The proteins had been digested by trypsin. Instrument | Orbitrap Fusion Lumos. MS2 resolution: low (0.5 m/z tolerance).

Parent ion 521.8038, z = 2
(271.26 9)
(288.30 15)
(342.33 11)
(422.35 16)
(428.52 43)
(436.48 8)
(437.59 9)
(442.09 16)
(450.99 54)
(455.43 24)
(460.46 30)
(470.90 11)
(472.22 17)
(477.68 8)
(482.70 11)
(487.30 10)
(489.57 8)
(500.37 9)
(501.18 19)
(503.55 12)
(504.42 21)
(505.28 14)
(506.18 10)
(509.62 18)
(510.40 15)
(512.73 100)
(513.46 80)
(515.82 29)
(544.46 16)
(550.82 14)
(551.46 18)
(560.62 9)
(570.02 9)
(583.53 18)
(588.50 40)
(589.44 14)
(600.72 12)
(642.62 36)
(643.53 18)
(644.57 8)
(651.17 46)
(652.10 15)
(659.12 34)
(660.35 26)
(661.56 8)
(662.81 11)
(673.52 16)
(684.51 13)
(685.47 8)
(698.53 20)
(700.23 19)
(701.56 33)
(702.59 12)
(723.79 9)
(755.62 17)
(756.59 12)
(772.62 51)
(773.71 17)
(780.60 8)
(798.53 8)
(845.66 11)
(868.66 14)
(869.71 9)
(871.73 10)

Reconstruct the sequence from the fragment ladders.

The precursor at m/z 521.8038, charge 2+, has a neutral mass of 1041.593 Da.

Start at 19.018 (water plus a proton) and follow the y series from the C-terminus:
y2 288.30: +269.28 = a gap that could be L/I + R
y4 460.46: +172.16 = a gap that could be A + T, or D + G
y5 588.50: +128.04 = K/Q
y6 701.56: +113.06 = L/I
y7 772.62: +71.06 = A
Mass difference, last y ion to MH+: 269.98 = a gap that could be N + R

Beginning at a proton (1.007), read the b ions from the N-terminus:
b 271.26: +270.25 = a gap that could be N + R
b 342.33: +71.07 = A
b 455.43: +113.10 = L/I
b 583.53: +128.10 = K/Q
b 684.51: +100.98 = T
b 868.66: +184.15 = a gap that could be A + L/I, or P + S
The last b ion falls 155.93 short of MH+ minus water, which corresponds to R

b 684.51 plus y 288.30 differs from the neutral mass plus two protons by 70.80 = A
b 868.66 plus y 288.30 differs from the neutral mass plus two protons by 113.35 = L/I

Partial sequence: {270.25}AL(K/Q)TALR. Mass does not tell L from I, so L stands for either.

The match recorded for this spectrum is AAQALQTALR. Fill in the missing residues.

- AAQ: calculated 270.133, observed 270.25
Calculated mass 1041.593 Da; observed 1041.593 Da.

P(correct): 0.99
Ion assignments: {"y2": 288.30, "y4": 460.46, "y5": 588.50, "y6": 701.56, "y7": 772.62, "y8²⁺": 450.99, "b3": 271.26, "b4": 342.33, "b5": 455.43, "b6": 583.53, "b7": 684.51, "b9": 868.66, "b8 or y7-NH3": 755.62, "parent-H2O²⁺": 512.73, "y5 iso1": 589.44, "y6 iso1": 702.59, "y7 iso1": 773.71, "b9 iso1": 869.71}